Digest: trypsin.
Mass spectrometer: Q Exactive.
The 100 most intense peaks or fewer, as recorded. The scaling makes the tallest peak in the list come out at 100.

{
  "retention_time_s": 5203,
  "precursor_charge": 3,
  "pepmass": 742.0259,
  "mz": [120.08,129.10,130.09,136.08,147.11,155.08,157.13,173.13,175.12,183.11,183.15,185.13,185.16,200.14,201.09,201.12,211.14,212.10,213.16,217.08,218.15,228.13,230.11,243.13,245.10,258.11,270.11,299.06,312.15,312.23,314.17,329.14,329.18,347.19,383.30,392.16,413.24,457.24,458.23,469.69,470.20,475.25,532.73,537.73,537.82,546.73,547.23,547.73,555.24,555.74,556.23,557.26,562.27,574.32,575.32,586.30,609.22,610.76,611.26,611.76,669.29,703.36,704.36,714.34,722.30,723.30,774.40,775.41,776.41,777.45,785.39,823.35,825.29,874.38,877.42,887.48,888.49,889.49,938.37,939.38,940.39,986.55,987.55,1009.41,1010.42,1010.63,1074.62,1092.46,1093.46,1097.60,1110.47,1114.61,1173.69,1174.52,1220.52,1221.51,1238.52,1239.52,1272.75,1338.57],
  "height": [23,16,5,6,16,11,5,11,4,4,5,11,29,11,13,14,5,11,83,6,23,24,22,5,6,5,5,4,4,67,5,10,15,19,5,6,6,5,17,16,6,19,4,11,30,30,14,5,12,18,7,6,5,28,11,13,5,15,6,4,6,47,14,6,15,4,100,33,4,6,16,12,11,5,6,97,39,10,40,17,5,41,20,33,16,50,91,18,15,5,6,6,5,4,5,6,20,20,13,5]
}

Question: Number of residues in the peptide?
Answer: It contains 20 residues.

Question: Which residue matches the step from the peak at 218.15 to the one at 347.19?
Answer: Spacing 129.04 -> glutamate (E), residue mass 129.04.

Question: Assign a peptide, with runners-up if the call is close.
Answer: LPM(ox)FGC(cam)TDATQVLAEVQEAK
Confidence in the match: near certain

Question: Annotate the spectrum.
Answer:
- 120.08: Imm-F
- 129.10: y(1)-H2O
- 130.09: y(1)-NH3
- 147.11: y(1)
- 157.13: int. LA-CO
- 183.15: a(2)
- 185.13: int. LA
- 200.14: y(2)-H2O
- 201.09: int. AE
- 201.12: y(2)-NH3
- 211.14: b(2)
- 212.10: int. TQ-H2O
- 217.08: int. TD
- 218.15: y(2)
- 228.13: int. QV
- 230.11: int. TQ
- 245.10: int. PM(ox)
- 258.11: int. QE
- 314.17: int. LAE
- 329.14: int. QEA
- 329.18: y(3)-H2O
- 347.19: y(3)
- 392.16: int. PM(ox)F
- 413.24: int. VLAE
- 457.24: y(4)-H2O
- 458.23: y(4)-NH3
- 475.25: y(4)
- 562.27: b(5)
- 574.32: y(5)
- 575.32: y(5) iso1
- 703.36: y(6)
- 704.36: y(6) iso1
- 722.30: b(6)
- 723.30: b(6) iso1
- 774.40: y(7)
- 775.41: y(7) iso1
- 776.41: y(7) iso2
- 823.35: b(7)
- 874.38: b(8)-CH4SO
- 887.48: y(8)
- 888.49: y(8) iso1
- 889.49: y(8) iso2
- 938.37: b(8)
- 939.38: b(8) iso1
- 940.39: b(8) iso2
- 986.55: y(9)
- 987.55: y(9) iso1
- 1009.41: b(9)
- 1010.42: b(9) iso1
- 1092.46: b(10)-H2O
- 1093.46: b(10)-H2O iso1
- 1114.61: y(10)
- 1174.52: b(11)-CH4SO
- 1238.52: b(11)
- 1239.52: b(11) iso1
Another precursor seems to contribute: LVVVPTVTM(ox)LGVIK (2+), giving b(2) 213.16, b(3) 312.23, y(7) 777.45, y(10) 1074.62, y(11) 1173.69, y(12) 1272.75